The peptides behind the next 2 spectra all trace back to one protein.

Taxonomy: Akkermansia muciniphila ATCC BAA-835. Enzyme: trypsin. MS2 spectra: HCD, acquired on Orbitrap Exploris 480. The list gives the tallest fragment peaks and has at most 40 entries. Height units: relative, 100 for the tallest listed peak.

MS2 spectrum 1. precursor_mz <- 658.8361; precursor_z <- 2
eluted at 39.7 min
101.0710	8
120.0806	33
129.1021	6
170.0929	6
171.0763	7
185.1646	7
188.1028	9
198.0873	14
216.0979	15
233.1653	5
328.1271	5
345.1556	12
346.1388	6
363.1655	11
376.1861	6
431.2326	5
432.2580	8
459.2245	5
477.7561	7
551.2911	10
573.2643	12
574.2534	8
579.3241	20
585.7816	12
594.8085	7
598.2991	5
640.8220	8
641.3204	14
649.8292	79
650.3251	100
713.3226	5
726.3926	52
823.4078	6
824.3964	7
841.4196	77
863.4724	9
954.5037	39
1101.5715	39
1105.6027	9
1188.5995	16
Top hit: QSFLDFFREK [very strong]
Identified fragments:
- precursor-17^2, 650.3251
- precursor-18^2, 649.8292
- y6, 841.4196
- y5, 726.3926
- y8, 1101.5715
- y7, 954.5037
- imm F, 120.0806
- y4, 579.3241
- y9, 1188.5995
- b2, 216.0979
- b2-18, 198.0873
- b5-18, 573.2643
- b3-18, 345.1556
- b9^2, 585.7816
- b3, 363.1655
- y8^2, 551.2911
- a2, 188.1028
- y3, 432.2580
- a1, 101.0710
- b5-17, 574.2534
- y6-17, 824.3964
- y7^2, 477.7561
- y9^2, 594.8085
- b3-17, 346.1388
- FLD internal, 376.1861
- y1-18, 129.1021
- y6-18, 823.4078
- b4-17, 459.2245

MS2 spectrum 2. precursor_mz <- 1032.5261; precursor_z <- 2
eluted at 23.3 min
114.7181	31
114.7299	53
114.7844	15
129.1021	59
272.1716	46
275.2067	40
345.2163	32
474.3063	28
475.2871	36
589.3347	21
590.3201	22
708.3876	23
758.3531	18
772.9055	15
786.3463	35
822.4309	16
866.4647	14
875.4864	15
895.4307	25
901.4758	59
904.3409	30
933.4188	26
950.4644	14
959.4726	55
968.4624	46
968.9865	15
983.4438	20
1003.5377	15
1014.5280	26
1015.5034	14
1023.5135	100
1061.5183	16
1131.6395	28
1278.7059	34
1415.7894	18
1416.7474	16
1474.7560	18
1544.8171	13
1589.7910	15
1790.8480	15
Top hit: FDASVEHFKQTALDAEKK [very strong]
Identified fragments:
- precursor-18^2, 1023.5135
- y1-18, 129.1021
- y16^2, 901.4758
- b17^2, 959.4726
- y2, 275.2067
- y4, 475.2871
- b7, 786.3463
- y11, 1278.7059
- y10, 1131.6395
- b8, 933.4188
- b16^2, 895.4307
- y12^2, 708.3876
- y5, 590.3201
- y12, 1415.7894
- b13, 1474.7560
- a7, 758.3531
- y14^2, 822.4309
- b9, 1061.5183
- b14, 1589.7910
- y9, 1003.5377
- y13^2, 772.9055
- y8, 875.4864
- b17-18^2, 950.4644
- y13, 1544.8171

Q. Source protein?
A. Alanine--tRNA ligase (alaS, B2UKT4).

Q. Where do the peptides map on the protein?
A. QSFLDFFREK (9-18), FDASVEHFKQTALDAEKK (798-815).

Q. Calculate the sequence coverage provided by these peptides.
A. 28 of 942 residues, which is 3%.